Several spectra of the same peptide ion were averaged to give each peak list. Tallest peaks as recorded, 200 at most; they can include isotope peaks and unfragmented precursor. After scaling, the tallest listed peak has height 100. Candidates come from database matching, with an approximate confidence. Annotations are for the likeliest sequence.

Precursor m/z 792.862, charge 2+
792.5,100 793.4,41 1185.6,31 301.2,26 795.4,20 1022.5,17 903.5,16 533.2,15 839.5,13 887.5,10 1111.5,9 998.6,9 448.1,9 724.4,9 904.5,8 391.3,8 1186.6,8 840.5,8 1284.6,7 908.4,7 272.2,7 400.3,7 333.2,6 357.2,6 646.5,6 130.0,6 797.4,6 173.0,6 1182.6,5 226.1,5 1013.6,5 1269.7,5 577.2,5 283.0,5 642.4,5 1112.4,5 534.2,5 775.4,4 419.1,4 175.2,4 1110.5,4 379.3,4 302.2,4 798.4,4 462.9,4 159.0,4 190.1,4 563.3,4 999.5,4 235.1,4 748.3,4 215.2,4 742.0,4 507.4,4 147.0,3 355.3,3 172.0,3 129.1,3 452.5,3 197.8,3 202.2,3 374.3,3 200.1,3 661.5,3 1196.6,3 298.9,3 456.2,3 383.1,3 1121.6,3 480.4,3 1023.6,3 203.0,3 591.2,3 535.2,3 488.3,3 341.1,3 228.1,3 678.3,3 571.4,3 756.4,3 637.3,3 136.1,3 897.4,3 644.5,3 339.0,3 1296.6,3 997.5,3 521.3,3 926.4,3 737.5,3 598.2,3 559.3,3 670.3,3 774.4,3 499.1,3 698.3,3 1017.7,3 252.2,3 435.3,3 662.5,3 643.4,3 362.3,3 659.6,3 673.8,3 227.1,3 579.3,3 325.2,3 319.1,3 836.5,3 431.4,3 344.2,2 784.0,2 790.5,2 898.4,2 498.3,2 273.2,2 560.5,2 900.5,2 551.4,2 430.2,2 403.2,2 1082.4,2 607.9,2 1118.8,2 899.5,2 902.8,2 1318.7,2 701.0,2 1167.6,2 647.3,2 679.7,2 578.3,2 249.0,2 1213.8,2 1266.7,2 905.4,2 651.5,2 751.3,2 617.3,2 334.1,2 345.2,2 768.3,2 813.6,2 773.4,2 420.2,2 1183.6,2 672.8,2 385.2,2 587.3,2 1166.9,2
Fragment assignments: immonium Y at 136.1 | y1 at 147.0 | b2 at 173.0 | b3 at 301.2 | y3 at 333.2 | b4-NH3 at 383.1 | b4 at 400.3 | y4-H2O at 430.2 | y4 at 448.1 | y5-H2O at 559.3 | b5 at 563.3 | y5 at 577.2 | y5 iso1 at 578.3 | y6 at 724.4 | b7-NH3 at 773.4 | precursor-H2O²⁺ at 784.0 | b7 at 790.5 | y7 at 795.4 | y8 at 908.4 | y9 at 1022.5 | y9 iso1 at 1023.6 | y10-H2O at 1167.6 | y10 at 1185.6 | y10 iso1 at 1186.6 | y11-H2O at 1266.7 | y11 at 1284.6
Proposed peptide: DGQVYNIAFEN[Deamidated]GEK
Est. probability: 0.99
Monoisotopic mass: 1583.7104 Da; Bonds covered: 11 of 13; From protein: DNA topoisomerase 4 subunit B (parE, P20083); Protein positions: 133-146; Protein's organism: Escherichia coli; Order taken from the database: D1-G2, G12-E13

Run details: The sample comes from Escherichia coli. Fragmentation was carried out by HCD. Expect fragment mass errors of up to 0.5 m/z.